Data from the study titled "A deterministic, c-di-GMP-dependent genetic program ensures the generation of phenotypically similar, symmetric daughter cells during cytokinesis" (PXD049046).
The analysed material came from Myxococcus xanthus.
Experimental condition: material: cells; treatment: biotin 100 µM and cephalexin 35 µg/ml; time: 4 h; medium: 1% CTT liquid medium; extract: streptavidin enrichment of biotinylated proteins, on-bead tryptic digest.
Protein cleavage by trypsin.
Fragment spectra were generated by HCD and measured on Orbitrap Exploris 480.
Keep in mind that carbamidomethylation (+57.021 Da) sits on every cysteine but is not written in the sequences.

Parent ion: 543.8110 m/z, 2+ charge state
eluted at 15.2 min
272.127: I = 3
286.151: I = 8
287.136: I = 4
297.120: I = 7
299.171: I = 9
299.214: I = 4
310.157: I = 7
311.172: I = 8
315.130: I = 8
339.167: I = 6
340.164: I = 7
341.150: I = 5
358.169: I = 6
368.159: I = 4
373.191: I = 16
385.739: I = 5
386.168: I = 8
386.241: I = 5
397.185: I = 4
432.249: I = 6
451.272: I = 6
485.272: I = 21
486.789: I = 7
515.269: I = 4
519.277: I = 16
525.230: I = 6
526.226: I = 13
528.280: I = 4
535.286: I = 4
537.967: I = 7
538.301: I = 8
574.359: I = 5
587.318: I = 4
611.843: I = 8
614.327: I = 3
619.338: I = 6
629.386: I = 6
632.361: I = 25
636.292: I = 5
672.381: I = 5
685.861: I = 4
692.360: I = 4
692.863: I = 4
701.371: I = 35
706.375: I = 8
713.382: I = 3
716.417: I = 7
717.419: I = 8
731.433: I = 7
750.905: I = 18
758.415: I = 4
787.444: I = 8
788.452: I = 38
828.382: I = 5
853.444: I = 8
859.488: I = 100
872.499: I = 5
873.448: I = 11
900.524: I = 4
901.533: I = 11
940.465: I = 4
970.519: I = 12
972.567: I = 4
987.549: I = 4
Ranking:
1) VQAGVLSGEVK: almost certain, 99%
Formula: C47H83N13O16
Precursor mass error: -0.6 ppm
Matched intensity: 40%
Bonds covered: 7 of 10
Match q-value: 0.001
Taxon: Myxococcus xanthus
Annotated peaks: 859.488 (y9); 788.452 (y8); 632.361 (y6); 485.272 (y10-H2O++); 519.277 (y5); 970.519 (y10-NH3); 299.171 (b3); 731.433 (y7); 339.167 (b4-NH3); 432.249 (y4); 987.549 (y10)